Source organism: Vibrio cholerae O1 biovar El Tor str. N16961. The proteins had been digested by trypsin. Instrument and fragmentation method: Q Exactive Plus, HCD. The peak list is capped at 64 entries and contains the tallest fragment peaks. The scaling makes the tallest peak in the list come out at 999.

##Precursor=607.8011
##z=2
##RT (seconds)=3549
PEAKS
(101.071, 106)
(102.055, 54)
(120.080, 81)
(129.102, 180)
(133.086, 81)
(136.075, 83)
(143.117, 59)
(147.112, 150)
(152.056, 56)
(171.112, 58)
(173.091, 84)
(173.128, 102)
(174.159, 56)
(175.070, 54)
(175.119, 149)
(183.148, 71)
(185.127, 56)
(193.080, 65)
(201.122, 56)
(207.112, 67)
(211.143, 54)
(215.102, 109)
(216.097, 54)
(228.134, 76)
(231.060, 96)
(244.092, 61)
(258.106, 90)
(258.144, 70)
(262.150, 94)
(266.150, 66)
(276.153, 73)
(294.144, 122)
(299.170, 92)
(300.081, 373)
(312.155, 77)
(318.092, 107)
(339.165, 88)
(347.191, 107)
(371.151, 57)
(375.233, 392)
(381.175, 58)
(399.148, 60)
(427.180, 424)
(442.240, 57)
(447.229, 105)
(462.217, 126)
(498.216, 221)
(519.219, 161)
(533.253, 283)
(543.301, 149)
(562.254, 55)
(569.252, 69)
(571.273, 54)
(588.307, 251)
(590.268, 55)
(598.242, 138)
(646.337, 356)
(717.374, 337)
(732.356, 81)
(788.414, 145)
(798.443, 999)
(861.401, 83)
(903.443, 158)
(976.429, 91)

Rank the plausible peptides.
[-17.0265]-QTVDAALADAEK
Assignment confidence: very high, 99%
Other possibilities: none

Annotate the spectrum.
101.071 → imm. Q
102.055 → imm. E
129.102 → y1-H2O
147.112 → y1
258.106 → int DAA
258.144 → y2-H2O
276.153 → y2
294.144 → b3-H2O
312.155 → b3
347.191 → y3
427.180 → b4
462.217 → y4
498.216 → b5
533.253 → y5
569.252 → b6
646.337 → y6
717.374 → y7
788.414 → y8
903.443 → y9

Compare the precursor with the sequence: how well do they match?
Theoretical m/z 607.7986; mass error +4.1 ppm.